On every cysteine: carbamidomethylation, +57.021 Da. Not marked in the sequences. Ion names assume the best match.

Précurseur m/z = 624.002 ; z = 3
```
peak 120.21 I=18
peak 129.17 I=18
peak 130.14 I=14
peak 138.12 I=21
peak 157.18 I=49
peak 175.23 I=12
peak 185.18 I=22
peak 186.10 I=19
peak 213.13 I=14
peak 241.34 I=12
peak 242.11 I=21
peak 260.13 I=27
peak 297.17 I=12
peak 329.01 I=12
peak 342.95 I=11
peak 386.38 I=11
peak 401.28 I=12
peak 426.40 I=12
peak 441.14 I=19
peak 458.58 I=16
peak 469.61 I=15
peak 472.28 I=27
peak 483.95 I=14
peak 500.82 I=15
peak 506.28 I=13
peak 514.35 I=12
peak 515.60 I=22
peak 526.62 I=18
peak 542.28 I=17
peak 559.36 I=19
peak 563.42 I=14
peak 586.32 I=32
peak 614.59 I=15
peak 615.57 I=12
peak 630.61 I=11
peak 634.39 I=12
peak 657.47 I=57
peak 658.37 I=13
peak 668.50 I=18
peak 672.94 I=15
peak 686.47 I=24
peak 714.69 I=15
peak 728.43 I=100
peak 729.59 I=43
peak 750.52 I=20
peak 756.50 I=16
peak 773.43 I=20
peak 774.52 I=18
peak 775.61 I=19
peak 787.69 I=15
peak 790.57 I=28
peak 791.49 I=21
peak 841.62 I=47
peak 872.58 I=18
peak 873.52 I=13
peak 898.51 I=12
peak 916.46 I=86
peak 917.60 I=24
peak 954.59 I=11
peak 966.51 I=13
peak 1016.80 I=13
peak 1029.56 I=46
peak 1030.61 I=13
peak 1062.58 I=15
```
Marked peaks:
  129.17 y1-H2O
  213.13 b2-H2O
  260.13 y2
  472.28 y4
  506.28 b9-H2O^2
  515.60 b9^2
  542.28 y10^2
  586.32 y5
  657.47 y6
  658.37 y6 isotope
  686.47 b6
  728.43 y7
  729.59 y7 isotope
  841.62 y8
  898.51 b8-H2O
  916.46 b8
  917.60 b8 isotope
  954.59 y9
  1029.56 b9
  1030.61 b9 isotope
Matches:
- ETDRLATEILAANPDLK (prob. 99%)
Modifications: none; Molecular formula: C80H136N22O29; Cleavages seen: 9 of 16; Observed mass: 1868.984 Da

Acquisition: Taxon: Methylorubrum extorquens PA1. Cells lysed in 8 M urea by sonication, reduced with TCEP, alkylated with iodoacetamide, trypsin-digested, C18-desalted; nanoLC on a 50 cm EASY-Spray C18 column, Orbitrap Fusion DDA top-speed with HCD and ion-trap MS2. Sample details: strain: PA1; material: bacterial cells. Digested with trypsin. Acquisition: HCD on Orbitrap Fusion. Low-resolution MS/MS; allow 0.5 m/z on fragment masses.